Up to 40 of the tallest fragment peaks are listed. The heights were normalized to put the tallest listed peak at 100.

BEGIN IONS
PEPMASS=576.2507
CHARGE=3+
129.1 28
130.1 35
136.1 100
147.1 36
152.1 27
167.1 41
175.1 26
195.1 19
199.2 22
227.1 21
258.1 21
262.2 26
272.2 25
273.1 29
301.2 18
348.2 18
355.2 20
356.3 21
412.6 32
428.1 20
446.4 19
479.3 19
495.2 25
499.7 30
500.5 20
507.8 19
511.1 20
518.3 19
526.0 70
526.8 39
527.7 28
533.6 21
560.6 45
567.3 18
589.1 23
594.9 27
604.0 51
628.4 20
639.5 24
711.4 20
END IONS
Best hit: SS(ph)PASS(ph)PELPWRPR (leaning, 80%); alternatively S(ph)SPASS(ph)PELPWRPR (doubtful, 15%)
From protein: Protein FAM53C (Fam53c, Q8BXQ8) | Residues: 250-263
Marked peaks (top candidate): 175.1 y1 | 227.1 a2 | 272.2 y2 | 356.3 y5^2+ | 428.1 y3 | 499.7 b9-H2O^2+ | 526.0 y8^2+ | 560.6 y9-H3PO4^2+ | 604.0 y10-H3PO4^2+ | 639.5 y11-H3PO4^2+ | 711.4 y5

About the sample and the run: Biological source: Mus musculus. Mass spectrometer: Orbitrap Fusion Lumos. Fragment tolerance: 0.5 m/z.